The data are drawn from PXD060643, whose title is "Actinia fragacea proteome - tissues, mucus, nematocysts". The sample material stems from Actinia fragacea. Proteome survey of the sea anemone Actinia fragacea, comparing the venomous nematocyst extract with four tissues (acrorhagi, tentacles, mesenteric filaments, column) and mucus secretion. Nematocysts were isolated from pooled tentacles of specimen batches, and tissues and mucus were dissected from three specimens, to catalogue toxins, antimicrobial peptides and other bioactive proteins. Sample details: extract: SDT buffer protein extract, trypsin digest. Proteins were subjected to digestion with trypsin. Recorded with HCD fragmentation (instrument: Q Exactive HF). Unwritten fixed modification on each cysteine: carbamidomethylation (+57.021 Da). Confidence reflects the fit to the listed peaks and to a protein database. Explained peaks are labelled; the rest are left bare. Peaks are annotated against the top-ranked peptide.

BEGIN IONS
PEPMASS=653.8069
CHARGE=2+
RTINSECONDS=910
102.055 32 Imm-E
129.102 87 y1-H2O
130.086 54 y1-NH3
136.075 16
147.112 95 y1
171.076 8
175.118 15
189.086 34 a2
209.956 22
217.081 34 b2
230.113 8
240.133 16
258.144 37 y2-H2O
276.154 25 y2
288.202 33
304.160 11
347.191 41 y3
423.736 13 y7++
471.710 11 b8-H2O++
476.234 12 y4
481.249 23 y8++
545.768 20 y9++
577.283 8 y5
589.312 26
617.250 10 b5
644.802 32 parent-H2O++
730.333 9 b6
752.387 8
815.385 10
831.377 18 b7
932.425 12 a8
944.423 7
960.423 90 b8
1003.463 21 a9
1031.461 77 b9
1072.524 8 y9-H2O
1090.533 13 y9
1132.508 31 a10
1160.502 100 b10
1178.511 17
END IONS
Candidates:
1. SEEDRLTEAEK	very high
Modifications: none
Monoisotopic mass: 1305.6048 Da
Precursor error: -4.3 ppm
Share of listed intensity explained: 83%
Protein: Radixin-like (LOC116291125, A0A6P8HCD8)
Observed mass: 1305.599 Da
Stretches of unproven order: S1-E2